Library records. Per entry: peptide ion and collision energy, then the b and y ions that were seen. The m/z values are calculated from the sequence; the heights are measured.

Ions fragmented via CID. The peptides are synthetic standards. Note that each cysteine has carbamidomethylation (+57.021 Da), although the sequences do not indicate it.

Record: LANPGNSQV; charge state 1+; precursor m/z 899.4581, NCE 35
567.289  0.06 [b6]
601.294  1.00 [y6]
654.321  0.07 [b7]
715.337  0.28 [y7]
782.379  0.16 [b8]

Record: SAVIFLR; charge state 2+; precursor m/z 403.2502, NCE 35
159.076  0.27 [b2]
175.119  0.17 [y1]
258.145  0.44 [b3]
274.681  0.02 [y4^2]
288.203  0.18 [y2]
324.216  0.55 [y5^2]
359.734  0.03 [y6^2]
371.229  0.32 [b4]
435.271  0.61 [y3]
518.297  0.08 [b5]
548.355  1.00 [y4]
631.381  0.05 [b6]
647.424  0.75 [y5]

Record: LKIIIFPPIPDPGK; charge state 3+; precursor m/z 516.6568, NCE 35
242.186  0.02 [b2]
257.137  0.05 [y5^2]
301.187  0.40 [y3]
364.757  0.03 [b6^2]
410.732  1.00 [y8^2]
413.283  0.29 [b7^2]
461.810  0.13 [b8^2]
468.354  0.03 [b4]
484.266  0.11 [y9^2]
540.808  0.02 [y10^2]
581.438  0.07 [b5]
624.392  0.04 [b11^2]
626.351  0.02 [y6]
653.892  0.07 [y12^2]
723.404  0.31 [y7]
728.507  0.57 [b6]
820.456  0.06 [y8]
825.560  0.01 [b7]
922.612  0.01 [b8]
1035.697  0.03 [b9]

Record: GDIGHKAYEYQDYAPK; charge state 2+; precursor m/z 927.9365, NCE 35
315.203  0.02 [y3]
478.266  0.10 [y4]
480.220  0.06 [b5]
507.232  0.01 [y8^2]
593.293  0.03 [y5]
608.315  0.08 [b6]
679.352  0.06 [b7]
688.330  0.03 [y11^2]
689.307  0.02 [b12^2]
721.352  0.02 [y6]
756.859  0.12 [y12^2]
770.839  0.02 [b13^2]
785.370  0.07 [y13^2]
806.357  0.06 [b14^2]
842.416  1.00 [b8]
854.884  0.02 [b15^2]
884.415  0.14 [y7]
899.426  0.02 [y15^2]
971.458  0.06 [b9]
1013.457  0.07 [y8]
1134.521  0.03 [b10]
1176.521  0.18 [y9]
1247.558  0.35 [y10]
1262.580  0.04 [b11]
1375.653  0.12 [y11]
1377.607  0.16 [b12]
1540.670  0.06 [b13]
1611.707  0.25 [b14]